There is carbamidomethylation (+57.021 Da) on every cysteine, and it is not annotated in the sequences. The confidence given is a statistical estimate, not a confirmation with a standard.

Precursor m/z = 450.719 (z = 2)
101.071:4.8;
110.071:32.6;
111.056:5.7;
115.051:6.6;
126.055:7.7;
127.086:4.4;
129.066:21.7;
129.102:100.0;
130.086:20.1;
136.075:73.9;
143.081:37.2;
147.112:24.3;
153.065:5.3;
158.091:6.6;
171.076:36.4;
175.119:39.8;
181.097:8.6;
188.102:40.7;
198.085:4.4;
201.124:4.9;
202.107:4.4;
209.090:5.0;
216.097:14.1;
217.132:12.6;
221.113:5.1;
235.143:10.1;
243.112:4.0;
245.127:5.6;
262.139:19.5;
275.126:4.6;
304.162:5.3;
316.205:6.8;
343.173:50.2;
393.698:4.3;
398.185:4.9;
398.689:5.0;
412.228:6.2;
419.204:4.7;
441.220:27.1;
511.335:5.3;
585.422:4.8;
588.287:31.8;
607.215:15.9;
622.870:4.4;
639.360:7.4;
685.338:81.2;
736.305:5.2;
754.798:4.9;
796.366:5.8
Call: NTPFHER
Reliability: very high
Modified residues: none | Matched intensity: 40% | Backbone bonds with an ion: 6 of 6 | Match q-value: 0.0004 | Protein: Vitamin K-dependent gamma-carboxylase (GGCX, P38435) | Location: 674-680 | Species: Homo sapiens
Peak labels: 685.338 is y5; 343.173 is y5²⁺; 188.102 is a2; 175.119 is y1; 110.071 is H immonium; 588.287 is y4; 441.220 is y3; 216.097 is b2; 158.091 is y1-NH3; 304.162 is y2; 198.085 is b2-H2O; 393.698 is y6²⁺

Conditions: The sample was taken from Homo sapiens. Anti-Flag affinity purification from Flag-TMEM216 293FT cell extracts, SDS-PAGE with Coomassie staining, band excision, trypsin digestion, nanoLC-MS/MS on Q Exactive, MASCOT search. Sample conditions: strain: 293FT; material: cells; genotype: Flag-TMEM216 expression; treatment: Flag pull-down, bait TMEM216; extract: anti-Flag affinity eluate, SDS-PAGE gel band. Enzyme: trypsin. Acquired on Q Exactive with HCD.